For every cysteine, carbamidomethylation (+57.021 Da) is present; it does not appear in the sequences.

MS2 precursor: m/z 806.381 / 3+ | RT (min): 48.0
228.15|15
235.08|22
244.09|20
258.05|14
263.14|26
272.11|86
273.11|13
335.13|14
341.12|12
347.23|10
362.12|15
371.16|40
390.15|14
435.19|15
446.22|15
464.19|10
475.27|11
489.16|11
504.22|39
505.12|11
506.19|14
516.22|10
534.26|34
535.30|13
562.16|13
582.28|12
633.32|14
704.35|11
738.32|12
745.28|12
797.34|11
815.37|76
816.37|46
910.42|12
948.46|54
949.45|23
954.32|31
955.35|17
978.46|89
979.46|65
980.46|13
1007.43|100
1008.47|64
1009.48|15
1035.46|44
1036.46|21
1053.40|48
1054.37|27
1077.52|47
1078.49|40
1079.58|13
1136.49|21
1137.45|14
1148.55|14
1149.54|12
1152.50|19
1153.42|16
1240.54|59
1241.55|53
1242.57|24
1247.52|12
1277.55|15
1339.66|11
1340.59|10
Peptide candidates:
  KDGSCGVSYVVQEPGDYEVSIK as its M+1 isotope, 80%
  KDGSCGVSYVVQ(+0.98)EPGDYEVSIK, 10%
A deamidated peptide is hard to tell from a heavier isotope of the unmodified one.
Source protein: Filamin-C (FLNC, Q14315)
Residues: 2365-2386
Measured neutral mass: 2416.121 Da (M+1 peak)
Peak identities, taking the likeliest candidate: 347.23 is y3, 446.22 is y4, 738.32 is y6, 910.42 is y8, 1007.43 is y9, 504.22 is y9++, 1136.49 is y10, 244.09 is b2, 704.35 is b7, 954.32 is b9, 1053.40 is b10, 1152.50 is b11, 1035.46 is b19++, 955.35 is b9 isotope, 1008.47 is y9 isotope, 1054.37 is b10 isotope, 1137.45 is y10 isotope, 1153.42 is b11 isotope

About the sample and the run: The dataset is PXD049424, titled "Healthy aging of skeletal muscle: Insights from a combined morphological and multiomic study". Sample: Homo sapiens. Experimental condition: material: skeletal muscle biopsy; clinical group: healthy (no neuromuscular disorder); extract: whole tissue protein lysate, tryptic digest. The peptides come from proteins digested with trypsin. Instrument and fragmentation method: Orbitrap Fusion Lumos, HCD. Fragments were measured at unit resolution, so match them within 0.5 m/z.